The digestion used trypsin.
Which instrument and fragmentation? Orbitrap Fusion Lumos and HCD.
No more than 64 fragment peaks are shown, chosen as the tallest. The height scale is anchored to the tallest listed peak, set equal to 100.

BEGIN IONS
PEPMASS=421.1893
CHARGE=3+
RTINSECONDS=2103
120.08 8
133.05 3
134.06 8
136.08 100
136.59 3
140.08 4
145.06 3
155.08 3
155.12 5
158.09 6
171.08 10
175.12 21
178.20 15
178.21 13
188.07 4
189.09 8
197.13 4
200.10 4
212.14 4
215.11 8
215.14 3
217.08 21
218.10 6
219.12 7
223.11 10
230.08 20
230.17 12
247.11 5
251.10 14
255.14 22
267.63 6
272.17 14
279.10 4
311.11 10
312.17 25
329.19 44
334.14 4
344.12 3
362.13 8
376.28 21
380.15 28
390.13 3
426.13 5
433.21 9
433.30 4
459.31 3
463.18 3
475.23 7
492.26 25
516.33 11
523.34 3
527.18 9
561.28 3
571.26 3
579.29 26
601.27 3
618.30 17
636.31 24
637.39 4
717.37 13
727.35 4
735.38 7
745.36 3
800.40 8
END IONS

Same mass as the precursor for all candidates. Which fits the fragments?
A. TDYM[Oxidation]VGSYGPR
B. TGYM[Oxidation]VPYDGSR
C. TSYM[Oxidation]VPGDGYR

Pick A, TDYM[Oxidation]VGSYGPR. How many b and y ions does each candidate match? 11 for A, 1 for B and 2 for C.

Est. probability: 99%
Explained peaks: {"175.12": "y1", "272.17": "y2", "136.59": "y2^2", "329.19": "y3", "492.26": "y4", "579.29": "y5", "636.31": "y6", "735.38": "y7", "217.08": "b2", "380.15": "b3", "527.18": "b4", "158.09": "y1-NH3", "255.14": "y2-NH3", "312.17": "y3-NH3", "475.23": "y4-NH3", "561.28": "y5-H2O", "618.30": "y6-H2O", "717.37": "y7-H2O", "362.13": "b3-H2O", "463.18": "b4-CH4SO", "189.09": "a2", "145.06": "int GS", "155.08": "int GP", "223.11": "int SY-CO", "251.10": "int SY", "279.10": "int DY", "311.11": "int YM[Oxidation]", "426.13": "int DYM[Oxidation]", "136.08": "immonium Y"}